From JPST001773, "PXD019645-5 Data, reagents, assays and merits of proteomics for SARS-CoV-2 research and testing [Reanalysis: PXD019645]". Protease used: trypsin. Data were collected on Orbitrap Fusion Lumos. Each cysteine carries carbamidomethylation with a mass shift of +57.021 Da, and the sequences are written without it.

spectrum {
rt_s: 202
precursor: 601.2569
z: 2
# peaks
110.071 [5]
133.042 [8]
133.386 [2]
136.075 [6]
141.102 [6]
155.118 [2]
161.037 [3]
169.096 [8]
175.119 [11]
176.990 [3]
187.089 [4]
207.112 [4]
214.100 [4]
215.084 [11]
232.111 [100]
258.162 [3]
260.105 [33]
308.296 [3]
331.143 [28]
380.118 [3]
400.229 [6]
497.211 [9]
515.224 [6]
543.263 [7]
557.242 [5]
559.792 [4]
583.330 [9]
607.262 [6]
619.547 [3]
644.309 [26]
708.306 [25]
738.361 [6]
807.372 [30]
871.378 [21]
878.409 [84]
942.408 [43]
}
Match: CVAYTGNNM(+15.99)R
Confidence in the match: near certain
Competing matches: none found
Modifications: oxidation on M9
Intensity explained: 80%
Cleavages seen: 5 of 9
Observed mass: 1200.499 Da
Matched peaks: 232.111 a2, 878.409 y8-CH4SO, 942.408 y8, 260.105 b2, 807.372 y7-CH4SO, 331.143 b3, 644.309 y6-CH4SO, 708.306 y6, 871.378 y7, 175.119 y1, 133.042 a1, 543.263 y5-CH4SO, 607.262 y5, 136.075 imm. Y